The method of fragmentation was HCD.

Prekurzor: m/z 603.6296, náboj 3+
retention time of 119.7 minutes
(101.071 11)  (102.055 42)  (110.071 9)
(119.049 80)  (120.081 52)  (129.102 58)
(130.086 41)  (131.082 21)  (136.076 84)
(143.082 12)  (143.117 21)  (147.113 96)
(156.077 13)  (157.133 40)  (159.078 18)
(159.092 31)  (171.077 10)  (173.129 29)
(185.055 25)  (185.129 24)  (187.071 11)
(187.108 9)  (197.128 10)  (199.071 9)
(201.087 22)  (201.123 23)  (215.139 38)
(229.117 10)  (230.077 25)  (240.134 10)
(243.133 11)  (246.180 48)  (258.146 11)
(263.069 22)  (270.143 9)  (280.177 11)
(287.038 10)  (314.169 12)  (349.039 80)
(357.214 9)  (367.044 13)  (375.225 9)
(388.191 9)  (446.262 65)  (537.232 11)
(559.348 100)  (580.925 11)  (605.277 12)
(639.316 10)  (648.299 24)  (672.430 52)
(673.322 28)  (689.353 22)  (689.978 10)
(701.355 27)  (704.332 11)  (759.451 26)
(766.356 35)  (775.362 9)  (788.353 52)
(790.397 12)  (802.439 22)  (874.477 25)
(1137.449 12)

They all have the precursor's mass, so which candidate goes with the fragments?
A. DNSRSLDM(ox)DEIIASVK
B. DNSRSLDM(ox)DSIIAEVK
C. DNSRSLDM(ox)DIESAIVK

The answer is B. Match counts for b and y ions: 8 for A, 14 for B and 8 for C.

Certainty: almost certain
Peak identities: y1 147.113; y2 246.180; y3 375.225; y4 446.262; y5 559.348; y5(2+) 280.177; y6 672.430; y7 759.451; y8 874.477; y14(2+) 790.397; b2 230.077; b6 673.322; b7 788.353; b10 1137.449; y1-H2O 129.102; y1-NH3 130.086; y3-H2O 357.214; int IAE 314.169; imm. E 102.055